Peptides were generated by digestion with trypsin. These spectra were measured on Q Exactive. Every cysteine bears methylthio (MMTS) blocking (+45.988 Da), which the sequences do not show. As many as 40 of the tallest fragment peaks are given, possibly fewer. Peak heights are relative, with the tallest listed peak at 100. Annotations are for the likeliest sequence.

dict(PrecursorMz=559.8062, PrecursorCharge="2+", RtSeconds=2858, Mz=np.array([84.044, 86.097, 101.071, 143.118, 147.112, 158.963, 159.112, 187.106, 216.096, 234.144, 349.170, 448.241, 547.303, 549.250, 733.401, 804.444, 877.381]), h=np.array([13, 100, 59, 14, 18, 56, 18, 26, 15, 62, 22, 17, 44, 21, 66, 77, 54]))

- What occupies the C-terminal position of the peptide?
  Residue: lysine (K).

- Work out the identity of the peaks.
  [(84.044, "imm Q-NH3"), (101.071, "imm Q"), (147.112, "y1"), (159.112, "a2"), (187.106, "b2"), (216.096, "internal SQ"), (234.144, "y2"), (349.170, "y3"), (448.241, "y4"), (547.303, "y5"), (733.401, "y7"), (804.444, "y8")]

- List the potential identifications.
  VSQASVVVDSK, very high, 99%

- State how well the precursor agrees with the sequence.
  A theoretical m/z of 559.8062 puts the error at 0.0 ppm.

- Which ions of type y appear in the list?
  y1, y2, y3, y4, y5, y7 and y8.

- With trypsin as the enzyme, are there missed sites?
  Count: 0.

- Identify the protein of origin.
  D-aminoacyl-tRNA deacylase (DTD1, Q07648), residues 8 to 18.